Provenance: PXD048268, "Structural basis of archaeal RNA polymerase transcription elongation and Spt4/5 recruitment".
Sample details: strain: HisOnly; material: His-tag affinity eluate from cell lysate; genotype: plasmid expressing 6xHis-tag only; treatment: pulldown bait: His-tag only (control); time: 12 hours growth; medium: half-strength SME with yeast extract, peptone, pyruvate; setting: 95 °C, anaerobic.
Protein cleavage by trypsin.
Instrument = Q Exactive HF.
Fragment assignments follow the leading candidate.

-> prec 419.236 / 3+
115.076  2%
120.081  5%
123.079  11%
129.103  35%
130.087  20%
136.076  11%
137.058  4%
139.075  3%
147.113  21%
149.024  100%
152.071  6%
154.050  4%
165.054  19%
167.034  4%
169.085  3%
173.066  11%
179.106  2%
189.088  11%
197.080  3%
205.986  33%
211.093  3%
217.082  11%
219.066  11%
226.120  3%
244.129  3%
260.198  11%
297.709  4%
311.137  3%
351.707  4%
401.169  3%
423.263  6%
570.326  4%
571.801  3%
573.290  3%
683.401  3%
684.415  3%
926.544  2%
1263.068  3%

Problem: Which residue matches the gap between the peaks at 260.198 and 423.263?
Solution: Here the gap is 163.065, a match for tyrosine (Y) with its residue mass of 163.063.

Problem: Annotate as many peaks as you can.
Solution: 120.081 immonium F, 129.103 y(1)-H2O, 130.087 y(1)-NH3, 136.076 immonium Y, 147.113 y(1), 260.198 y(2), 423.263 y(3), 570.326 y(4), 571.801 y(9)++, 573.290 b(5), 683.401 y(5), 926.544 y(7)

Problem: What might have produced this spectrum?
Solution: {"LSEDKLFYLK": "high"}